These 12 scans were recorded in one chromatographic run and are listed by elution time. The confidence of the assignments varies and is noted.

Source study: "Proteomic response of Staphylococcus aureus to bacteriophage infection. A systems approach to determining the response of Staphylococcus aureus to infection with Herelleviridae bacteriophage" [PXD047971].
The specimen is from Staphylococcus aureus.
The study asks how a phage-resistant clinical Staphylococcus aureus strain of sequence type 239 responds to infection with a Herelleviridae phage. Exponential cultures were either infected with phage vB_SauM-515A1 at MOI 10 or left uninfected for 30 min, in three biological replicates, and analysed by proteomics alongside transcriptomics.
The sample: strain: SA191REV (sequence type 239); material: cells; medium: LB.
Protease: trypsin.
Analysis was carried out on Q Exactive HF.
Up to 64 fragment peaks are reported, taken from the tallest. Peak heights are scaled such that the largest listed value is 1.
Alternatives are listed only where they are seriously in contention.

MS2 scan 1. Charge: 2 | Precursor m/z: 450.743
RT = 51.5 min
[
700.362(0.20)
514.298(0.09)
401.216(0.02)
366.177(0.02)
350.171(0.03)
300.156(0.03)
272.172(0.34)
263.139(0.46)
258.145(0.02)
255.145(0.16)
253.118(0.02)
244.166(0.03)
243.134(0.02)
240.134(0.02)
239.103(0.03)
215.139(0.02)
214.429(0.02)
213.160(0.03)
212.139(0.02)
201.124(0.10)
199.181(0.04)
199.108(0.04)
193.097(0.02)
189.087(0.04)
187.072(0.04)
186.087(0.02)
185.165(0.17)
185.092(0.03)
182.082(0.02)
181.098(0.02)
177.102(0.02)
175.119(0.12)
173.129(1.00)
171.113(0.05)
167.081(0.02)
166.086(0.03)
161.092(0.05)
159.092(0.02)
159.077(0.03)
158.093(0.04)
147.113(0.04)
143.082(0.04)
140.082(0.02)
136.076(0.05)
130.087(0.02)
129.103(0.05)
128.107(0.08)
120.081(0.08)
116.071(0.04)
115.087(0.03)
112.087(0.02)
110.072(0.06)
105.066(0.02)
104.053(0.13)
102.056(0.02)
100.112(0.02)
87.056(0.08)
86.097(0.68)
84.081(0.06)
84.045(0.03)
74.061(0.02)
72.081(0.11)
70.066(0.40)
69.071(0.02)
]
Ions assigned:
a2: 173.129
imm(L/I): 86.097
imm(P): 70.066
y2: 272.172
y6: 700.362
y2-NH3: 255.145
y1: 175.119
b2: 201.124
y4: 514.298
int. IG: 171.113
y1-NH3: 158.093
int. GE: 187.072
int. IGE: 300.156
imm(E-H2O): 84.045
int. GE-CO: 159.077
int. EL-CO: 215.139
int. EL: 243.134
b3: 258.145
imm(E): 102.056
imm(R-NH3): 112.087
y3: 401.216
b3-H2O: 240.134
Peptide: SIGELEPR
Assignment confidence: 99%
Also possible: none
Bond coverage: 6 of 7 | Organism: Staphylococcus aureus | Cleavage: one end was not made by the enzyme

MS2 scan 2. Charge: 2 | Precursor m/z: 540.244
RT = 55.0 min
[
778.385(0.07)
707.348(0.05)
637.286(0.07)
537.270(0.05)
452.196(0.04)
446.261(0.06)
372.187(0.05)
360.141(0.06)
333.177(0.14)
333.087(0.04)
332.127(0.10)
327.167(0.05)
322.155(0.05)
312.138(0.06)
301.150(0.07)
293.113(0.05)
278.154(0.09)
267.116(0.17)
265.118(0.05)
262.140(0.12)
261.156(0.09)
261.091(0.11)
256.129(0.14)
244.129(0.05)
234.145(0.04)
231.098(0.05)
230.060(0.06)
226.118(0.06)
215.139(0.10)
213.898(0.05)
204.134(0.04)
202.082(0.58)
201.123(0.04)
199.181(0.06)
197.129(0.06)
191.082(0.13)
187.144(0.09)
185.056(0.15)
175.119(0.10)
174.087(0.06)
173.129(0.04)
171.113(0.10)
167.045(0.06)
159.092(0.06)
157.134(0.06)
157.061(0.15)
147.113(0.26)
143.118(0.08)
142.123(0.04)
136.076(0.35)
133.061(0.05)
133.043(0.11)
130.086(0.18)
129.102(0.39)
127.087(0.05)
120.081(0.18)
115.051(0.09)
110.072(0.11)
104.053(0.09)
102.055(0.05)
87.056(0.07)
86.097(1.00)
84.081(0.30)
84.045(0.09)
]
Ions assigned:
imm(L/I): 86.097
y1-H2O: 129.102
imm(K-NH3): 84.081
y1: 147.113
y1-NH3: 130.086
imm(F): 120.081
a1: 133.043
y2: 261.156
imm(E-H2O): 84.045
imm(N): 87.056
imm(E): 102.055
y4: 537.270
y2-NH3: 244.129
y3-H2O: 372.187
b3: 333.087
Peptide: C(+57.02)DGPLFENK
Assignment confidence: 70%
Also possible: anything else 30%

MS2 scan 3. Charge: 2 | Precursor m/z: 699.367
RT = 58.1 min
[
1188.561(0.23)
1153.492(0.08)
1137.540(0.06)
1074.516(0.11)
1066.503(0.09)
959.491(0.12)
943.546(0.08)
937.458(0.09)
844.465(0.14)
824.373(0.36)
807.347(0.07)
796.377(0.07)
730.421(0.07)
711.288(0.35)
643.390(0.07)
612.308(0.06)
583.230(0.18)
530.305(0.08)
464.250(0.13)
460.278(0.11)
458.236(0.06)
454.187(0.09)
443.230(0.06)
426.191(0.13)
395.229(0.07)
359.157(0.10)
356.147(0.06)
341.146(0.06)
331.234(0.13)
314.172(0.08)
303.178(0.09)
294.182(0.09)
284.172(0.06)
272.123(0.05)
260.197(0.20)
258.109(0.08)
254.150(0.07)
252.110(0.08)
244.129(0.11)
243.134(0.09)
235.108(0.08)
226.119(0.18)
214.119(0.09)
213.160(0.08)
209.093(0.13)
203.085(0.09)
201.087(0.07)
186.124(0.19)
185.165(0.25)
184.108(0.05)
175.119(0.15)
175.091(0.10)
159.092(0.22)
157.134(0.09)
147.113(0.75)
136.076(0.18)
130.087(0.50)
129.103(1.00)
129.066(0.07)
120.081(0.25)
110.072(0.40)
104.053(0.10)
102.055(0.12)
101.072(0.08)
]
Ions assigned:
y1-H2O: 129.103
y1: 147.113
y1-NH3: 130.087
imm(H): 110.072
b7: 824.373
b6: 711.288
y2: 260.197
b5: 583.230
a4: 426.191
y3: 331.234
imm(E): 102.055
y4: 460.278
a2: 175.091
imm(M): 104.053
b9: 1066.503
b4: 454.187
b8: 937.458
int. IE: 243.134
b2: 203.085
imm(Q): 101.072
int. NH: 252.110
y8: 943.546
int. EQ: 258.109
int. IEA: 314.172
b7-NH3: 807.347
a7: 796.377
int. EA: 201.087
b10: 1137.540
b6^2+: 356.147
Peptide: MANHEQIIEAIK isolated at M+1
Assignment confidence: 99%
Also possible: none
Bond coverage: 9 of 11 | Organism: Staphylococcus aureus

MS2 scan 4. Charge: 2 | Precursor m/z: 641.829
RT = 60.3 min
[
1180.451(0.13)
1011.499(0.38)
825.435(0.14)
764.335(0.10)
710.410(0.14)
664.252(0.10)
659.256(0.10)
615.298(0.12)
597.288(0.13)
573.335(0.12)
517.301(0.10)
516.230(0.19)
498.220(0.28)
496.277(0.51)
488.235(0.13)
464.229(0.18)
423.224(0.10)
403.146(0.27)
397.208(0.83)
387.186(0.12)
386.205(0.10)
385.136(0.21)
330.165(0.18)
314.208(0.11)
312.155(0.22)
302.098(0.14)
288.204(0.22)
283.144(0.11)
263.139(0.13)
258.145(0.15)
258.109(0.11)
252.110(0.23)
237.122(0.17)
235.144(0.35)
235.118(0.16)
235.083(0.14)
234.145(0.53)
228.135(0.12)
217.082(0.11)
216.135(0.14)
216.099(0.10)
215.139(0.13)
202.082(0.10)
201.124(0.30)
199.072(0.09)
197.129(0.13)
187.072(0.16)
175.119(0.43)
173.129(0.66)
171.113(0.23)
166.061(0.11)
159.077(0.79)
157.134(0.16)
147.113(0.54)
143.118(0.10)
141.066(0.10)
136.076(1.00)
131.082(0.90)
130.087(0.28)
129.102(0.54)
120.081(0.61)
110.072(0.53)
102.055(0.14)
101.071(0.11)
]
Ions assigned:
imm(Y): 136.076
a2: 131.082
y3: 397.208
b2: 159.077
y1-H2O: 129.102
y1: 147.113
y2: 234.145
y4: 496.277
y9: 1011.499
y1-NH3: 130.087
int. GEDT: 403.146
int. DTI-H2O: 312.155
int. DTI: 330.165
y6: 710.410
int. GED: 302.098
y7: 825.435
imm(E): 102.055
y2-H2O: 216.135
int. TIV: 314.208
b2-H2O: 141.066
Peptide: SAIGEDTIVYSK
Assignment confidence: 99%
Also possible: none
Bond coverage: 8 of 11 | Organism: Staphylococcus aureus | Cleavage: one end was not made by the enzyme

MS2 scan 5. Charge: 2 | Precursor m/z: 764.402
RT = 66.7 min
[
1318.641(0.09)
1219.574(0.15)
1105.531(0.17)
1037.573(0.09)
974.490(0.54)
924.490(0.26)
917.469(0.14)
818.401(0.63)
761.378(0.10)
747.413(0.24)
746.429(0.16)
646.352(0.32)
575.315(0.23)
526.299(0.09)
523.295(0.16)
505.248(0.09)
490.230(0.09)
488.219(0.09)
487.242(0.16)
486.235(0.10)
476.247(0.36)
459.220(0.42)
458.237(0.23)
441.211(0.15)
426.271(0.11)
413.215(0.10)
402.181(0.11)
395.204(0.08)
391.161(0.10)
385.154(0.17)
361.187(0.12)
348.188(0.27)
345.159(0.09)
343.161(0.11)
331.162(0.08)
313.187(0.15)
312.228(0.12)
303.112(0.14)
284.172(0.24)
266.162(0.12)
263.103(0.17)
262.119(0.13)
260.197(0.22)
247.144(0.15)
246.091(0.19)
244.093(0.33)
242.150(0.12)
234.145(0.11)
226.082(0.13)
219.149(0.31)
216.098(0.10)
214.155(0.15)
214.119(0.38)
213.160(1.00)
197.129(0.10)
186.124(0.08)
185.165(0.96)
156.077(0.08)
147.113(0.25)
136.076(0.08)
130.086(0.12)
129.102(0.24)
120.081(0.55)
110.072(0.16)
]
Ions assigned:
imm(F): 120.081
a2: 219.149
y8: 924.490
y1: 147.113
y1-H2O: 129.102
y2: 284.172
imm(H): 110.072
b2: 247.144
b3: 361.187
y1-NH3: 130.086
y2-H2O: 266.162
y3: 413.215
y4: 526.299
b4: 490.230
y9: 1037.573
y3-H2O: 395.204
Peptide: VFNEIGQNVLEHK isolated at M+1
Assignment confidence: 98%
Also possible: none
Bond coverage: 8 of 12

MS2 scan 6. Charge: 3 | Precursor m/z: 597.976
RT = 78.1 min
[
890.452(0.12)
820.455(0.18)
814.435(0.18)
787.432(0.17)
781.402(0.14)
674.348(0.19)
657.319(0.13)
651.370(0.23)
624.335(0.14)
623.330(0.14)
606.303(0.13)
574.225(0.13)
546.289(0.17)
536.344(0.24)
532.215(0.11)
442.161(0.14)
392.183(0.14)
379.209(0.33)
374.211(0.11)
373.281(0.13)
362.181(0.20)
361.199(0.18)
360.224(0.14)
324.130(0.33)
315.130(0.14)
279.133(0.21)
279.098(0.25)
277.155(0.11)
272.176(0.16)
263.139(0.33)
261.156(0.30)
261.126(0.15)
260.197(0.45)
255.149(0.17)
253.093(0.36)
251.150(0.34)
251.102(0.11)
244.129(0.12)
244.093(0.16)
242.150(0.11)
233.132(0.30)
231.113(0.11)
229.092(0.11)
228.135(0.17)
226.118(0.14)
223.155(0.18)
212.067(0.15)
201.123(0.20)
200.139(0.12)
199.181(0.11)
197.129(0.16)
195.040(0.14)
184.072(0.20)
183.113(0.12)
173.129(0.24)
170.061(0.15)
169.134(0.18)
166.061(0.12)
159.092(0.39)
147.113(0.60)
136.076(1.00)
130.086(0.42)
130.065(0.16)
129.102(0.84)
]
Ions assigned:
imm(Y): 136.076
y1-H2O: 129.102
y1: 147.113
y2: 260.197
y1-NH3: 130.086
int. HIQ: 379.209
y4: 536.344
y5: 651.370
y6: 814.435
b2-NH3: 212.067
int. DYL: 392.183
int. YDY: 442.161
y3: 373.281
b2: 229.092
Peptide: NNEIHIQQYDYLLK isolated at M+1
Assignment confidence: 99%
Also possible: none
Bond coverage: 7 of 13 | Organism: Staphylococcus aureus

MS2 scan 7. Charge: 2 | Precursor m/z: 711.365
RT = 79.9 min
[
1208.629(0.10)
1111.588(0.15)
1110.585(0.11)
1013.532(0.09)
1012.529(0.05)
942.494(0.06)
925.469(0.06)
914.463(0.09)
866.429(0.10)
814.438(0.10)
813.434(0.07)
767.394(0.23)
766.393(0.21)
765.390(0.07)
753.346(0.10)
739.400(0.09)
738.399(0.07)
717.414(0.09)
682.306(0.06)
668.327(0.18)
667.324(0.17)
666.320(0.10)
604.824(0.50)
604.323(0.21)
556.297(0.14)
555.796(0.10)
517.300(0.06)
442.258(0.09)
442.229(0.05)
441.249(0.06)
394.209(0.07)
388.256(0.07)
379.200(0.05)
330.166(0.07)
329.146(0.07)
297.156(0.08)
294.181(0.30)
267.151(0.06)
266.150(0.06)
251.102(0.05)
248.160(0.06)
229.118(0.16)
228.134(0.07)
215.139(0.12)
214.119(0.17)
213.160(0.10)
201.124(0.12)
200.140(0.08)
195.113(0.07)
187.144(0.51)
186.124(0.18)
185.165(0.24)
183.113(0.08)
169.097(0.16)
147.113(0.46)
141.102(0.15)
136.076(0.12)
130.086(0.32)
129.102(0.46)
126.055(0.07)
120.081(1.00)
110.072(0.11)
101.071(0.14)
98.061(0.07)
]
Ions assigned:
y1-H2O: 129.102
y1: 147.113
y1-NH3: 130.086
b2: 229.118
b5: 556.297
a2: 201.124
y8: 866.429
y7: 753.346
y2: 248.160
y6: 682.306
y3: 379.200
Peptide: LDVN(+0.98)IIATSDMTK
Assignment confidence: 90%
Also possible: none
Bond coverage: 7 of 12 | Organism: Staphylococcus aureus

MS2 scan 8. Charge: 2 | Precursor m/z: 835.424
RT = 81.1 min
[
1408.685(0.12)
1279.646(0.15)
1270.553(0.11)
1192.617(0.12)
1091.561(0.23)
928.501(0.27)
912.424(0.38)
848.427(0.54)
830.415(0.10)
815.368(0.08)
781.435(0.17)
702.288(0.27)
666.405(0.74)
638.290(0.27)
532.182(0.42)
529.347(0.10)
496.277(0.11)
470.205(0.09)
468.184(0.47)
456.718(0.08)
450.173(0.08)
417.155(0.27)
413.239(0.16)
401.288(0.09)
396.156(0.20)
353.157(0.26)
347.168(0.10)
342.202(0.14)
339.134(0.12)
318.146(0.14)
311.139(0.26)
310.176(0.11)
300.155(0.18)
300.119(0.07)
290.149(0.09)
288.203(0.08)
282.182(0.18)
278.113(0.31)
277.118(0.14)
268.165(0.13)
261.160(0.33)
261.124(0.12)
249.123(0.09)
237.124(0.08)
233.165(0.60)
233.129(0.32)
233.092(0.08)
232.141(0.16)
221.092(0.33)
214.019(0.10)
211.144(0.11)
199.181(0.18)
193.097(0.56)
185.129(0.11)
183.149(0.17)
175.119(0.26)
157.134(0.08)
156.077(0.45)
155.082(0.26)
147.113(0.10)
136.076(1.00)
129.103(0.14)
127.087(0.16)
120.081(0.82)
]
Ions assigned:
imm(Y): 136.076
imm(F): 120.081
y5: 666.405
a2: 233.165
b2: 261.160
y7: 928.501
y1: 175.119
y8: 1091.561
y6: 781.435
y10: 1279.646
y9: 1192.617
y11: 1408.685
y4: 529.347
y3: 401.288
y2: 288.203
Peptide: LFESTYFDHQILR isolated at M+1
Assignment confidence: 99%
Also possible: none
Bond coverage: 11 of 12 | Organism: Staphylococcus aureus

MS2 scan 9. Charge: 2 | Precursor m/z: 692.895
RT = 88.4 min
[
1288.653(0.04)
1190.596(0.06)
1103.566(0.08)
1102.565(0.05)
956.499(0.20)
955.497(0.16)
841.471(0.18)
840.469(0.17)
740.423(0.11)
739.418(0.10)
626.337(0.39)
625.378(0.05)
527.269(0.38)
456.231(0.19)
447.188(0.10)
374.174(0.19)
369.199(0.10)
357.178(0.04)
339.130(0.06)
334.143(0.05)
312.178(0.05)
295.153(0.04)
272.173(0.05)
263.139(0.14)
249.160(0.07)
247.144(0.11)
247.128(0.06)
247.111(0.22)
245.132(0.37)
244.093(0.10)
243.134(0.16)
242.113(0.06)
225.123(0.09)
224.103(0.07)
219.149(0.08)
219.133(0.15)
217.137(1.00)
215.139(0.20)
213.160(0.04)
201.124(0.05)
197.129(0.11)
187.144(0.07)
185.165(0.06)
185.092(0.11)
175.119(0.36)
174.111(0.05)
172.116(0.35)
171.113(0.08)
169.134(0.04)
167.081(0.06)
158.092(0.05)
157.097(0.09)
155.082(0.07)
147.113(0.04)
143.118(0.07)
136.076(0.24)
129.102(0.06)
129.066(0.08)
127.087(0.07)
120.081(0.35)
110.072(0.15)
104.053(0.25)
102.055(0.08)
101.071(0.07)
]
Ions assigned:
y1: 175.119
imm(M): 104.053
imm(H): 110.072
imm(Q): 101.071
y1-NH3: 158.092
Peptide: TSIATMIHLIQR isolated at M+1
Assignment confidence: 25%
Also possible: anything else 75%

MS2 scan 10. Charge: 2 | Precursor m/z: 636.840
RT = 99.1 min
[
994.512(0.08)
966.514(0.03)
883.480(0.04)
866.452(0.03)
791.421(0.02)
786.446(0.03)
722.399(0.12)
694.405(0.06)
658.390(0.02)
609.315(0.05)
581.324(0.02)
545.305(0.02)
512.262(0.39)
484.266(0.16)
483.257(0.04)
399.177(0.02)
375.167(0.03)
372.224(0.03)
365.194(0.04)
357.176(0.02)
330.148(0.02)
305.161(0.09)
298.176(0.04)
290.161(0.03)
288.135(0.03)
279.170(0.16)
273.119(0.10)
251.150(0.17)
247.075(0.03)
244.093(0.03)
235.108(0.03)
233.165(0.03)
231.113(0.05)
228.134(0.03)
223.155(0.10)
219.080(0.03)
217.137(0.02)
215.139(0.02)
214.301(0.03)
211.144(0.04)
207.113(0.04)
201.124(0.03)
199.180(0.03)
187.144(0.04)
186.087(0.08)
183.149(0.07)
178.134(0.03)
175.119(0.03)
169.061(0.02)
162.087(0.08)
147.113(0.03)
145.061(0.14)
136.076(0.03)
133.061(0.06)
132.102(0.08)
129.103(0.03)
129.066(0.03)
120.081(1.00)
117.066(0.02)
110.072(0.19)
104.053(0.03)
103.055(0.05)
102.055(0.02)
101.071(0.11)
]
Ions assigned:
imm(F): 120.081
b5: 512.262
imm(H): 110.072
b2: 251.150
y2: 279.170
a5: 484.266
int. SG: 145.061
b7: 722.399
imm(Q): 101.071
a2: 223.155
int. SGQ: 273.119
b6^2+: 305.161
y1: 132.102
b10: 994.512
int. GQ: 186.087
int. PI-CO: 183.149
a7: 694.405
b6: 609.315
b4: 365.194
int. PIS: 298.176
int. PI: 211.144
int. PISGQ: 483.257
int. LGG: 228.134
b3-H2O: 290.161
b9: 866.452
int. IS: 201.124
a10: 966.514
int. SG-CO: 117.066
b8-H2O: 791.421
Peptide: HLGGFPISGQFL
Assignment confidence: 99%
Also possible: none
Bond coverage: 8 of 11 | Organism: Staphylococcus aureus | Cleavage: one end was not made by the enzyme

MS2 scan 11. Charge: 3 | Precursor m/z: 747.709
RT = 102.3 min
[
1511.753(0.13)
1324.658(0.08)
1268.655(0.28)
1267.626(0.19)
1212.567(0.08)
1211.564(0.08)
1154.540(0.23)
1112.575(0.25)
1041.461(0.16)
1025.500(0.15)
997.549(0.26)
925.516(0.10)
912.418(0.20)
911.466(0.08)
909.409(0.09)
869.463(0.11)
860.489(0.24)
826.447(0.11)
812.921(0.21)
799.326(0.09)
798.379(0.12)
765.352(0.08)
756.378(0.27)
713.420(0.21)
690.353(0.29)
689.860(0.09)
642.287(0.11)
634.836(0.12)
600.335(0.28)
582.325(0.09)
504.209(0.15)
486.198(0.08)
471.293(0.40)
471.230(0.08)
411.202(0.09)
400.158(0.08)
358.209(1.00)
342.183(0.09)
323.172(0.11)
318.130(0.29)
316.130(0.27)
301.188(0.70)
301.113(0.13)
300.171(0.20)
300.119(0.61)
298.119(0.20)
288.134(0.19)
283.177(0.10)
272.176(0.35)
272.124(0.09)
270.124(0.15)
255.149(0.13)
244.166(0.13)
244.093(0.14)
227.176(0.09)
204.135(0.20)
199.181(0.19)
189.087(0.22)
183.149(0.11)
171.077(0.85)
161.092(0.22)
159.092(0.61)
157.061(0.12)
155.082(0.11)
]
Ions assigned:
y4: 358.209
b2-H2O: 171.077
y3: 301.188
b3-H2O: 300.119
imm(W): 159.092
y5: 471.293
int. WL-CO: 272.176
b3: 318.130
y13-NH3^2+: 690.353
y12: 1268.655
y6: 600.335
y14^2+: 756.378
int. EW: 316.130
y9: 997.549
y10: 1112.575
y8: 860.489
a2: 161.092
b2: 189.087
y7: 713.420
y15^2+: 812.921
int. WL: 300.171
y2: 204.135
int. EW-H2O: 298.119
int. EW-CO: 288.134
int. LI-CO: 199.181
b4: 504.209
int. DQ: 244.093
int. DQG: 301.113
y14: 1511.753
y12^2+: 634.836
int. GP: 155.082
y16^2+: 869.463
y3-H2O: 283.177
int. GVD: 272.124
y6-H2O: 582.325
int. LI: 227.176
y13-H2O^2+: 689.860
b4-H2O: 486.198
Peptide: STEWLIDQGVDHFIEIGPGK
Assignment confidence: 99%
Also possible: none
Bond coverage: 15 of 19 | Cleavage: one end was not made by the enzyme

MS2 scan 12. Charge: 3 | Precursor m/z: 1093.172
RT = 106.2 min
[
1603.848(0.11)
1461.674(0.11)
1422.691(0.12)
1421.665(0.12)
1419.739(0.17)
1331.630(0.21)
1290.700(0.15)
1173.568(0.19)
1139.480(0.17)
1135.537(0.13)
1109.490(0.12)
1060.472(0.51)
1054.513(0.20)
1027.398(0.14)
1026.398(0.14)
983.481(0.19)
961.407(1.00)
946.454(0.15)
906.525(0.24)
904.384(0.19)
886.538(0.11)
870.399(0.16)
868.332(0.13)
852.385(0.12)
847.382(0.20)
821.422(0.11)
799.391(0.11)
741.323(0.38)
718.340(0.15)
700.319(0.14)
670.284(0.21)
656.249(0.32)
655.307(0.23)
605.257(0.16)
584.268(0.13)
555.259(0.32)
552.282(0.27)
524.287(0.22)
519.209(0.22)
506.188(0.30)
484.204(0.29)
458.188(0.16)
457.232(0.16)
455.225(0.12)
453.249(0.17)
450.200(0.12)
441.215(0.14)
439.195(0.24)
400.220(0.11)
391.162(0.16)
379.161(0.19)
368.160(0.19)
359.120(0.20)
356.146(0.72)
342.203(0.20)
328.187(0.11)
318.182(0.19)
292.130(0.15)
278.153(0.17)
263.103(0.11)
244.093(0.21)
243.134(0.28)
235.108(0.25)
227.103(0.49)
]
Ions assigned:
y8: 961.407
int. PEE: 356.146
y9: 1060.472
y6: 741.323
int. PEEQGD: 656.249
y4: 555.259
b4: 506.188
int. PEEQ: 484.204
a2: 235.108
y12: 1331.630
y5: 670.284
int. DQD: 359.120
int. VLE: 342.203
b7: 847.382
y10: 1173.568
y7: 904.384
y2: 278.153
b5: 605.257
int. DVLE: 457.232
b3: 391.162
int. DQDV: 458.188
b6: 718.340
b8: 946.454
int. GYA: 292.130
y3: 441.215
int. DVL: 328.187
b2: 263.103
Peptide: FDQDVLEVIPEEQGDTEGTLVGYADNYMK isolated at M+2
Assignment confidence: 95%
Also possible: none
Bond coverage: 17 of 28